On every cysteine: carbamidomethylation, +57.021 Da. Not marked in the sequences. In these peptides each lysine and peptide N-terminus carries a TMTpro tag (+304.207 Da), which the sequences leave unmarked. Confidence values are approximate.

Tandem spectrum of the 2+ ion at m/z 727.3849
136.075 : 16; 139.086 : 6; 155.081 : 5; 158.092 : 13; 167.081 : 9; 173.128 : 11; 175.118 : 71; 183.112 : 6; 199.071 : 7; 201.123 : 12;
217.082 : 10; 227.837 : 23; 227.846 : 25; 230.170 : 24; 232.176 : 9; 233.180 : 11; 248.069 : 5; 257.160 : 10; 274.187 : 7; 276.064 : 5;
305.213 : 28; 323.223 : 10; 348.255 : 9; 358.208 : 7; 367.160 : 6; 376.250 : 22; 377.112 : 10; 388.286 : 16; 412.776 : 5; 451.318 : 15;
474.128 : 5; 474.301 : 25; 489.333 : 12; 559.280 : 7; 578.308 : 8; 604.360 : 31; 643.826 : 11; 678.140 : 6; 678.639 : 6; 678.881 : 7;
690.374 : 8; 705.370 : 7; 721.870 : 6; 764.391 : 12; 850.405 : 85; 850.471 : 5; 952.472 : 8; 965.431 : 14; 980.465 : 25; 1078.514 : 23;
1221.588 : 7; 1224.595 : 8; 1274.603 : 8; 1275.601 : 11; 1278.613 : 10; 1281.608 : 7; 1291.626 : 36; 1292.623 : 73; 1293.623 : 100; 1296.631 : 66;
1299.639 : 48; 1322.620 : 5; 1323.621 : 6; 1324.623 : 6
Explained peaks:
| m/z | ion |
|---|---|
| 175.118 | y(1) |
| 274.187 | y(2) |
| 474.301 | y(4) |
| 690.374 | y(6) |
| 850.405 | y(7) |
| 965.431 | y(8) |
| 1078.514 | y(9) |
| 376.250 | b(1) |
| 489.333 | b(2) |
| 604.360 | b(3) |
| 764.391 | b(4) |
| 980.465 | b(6) |
| 158.092 | y(1)-NH3 |
| 257.160 | y(2)-NH3 |
| 358.208 | y(3)-NH3 |
| 348.255 | a(1) |
| 952.472 | a(6) |
| 377.112 | int CSE |
| 305.213 | tag ion |
Best match: ALDCSEVTVR - confident
Mods: only the fixed ones
Formula: C54[13C]7H105N15[15N]2O21S
Calculated mass: 1452.7567 Da
Precursor mass error: -1.0 ppm
Species: Homo sapiens
Residues whose order the peaks leave open: S5-E6, V7-T8

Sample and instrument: Sample from Homo sapiens. The digesting enzyme was trypsin. The spectra were recorded with HCD fragmentation.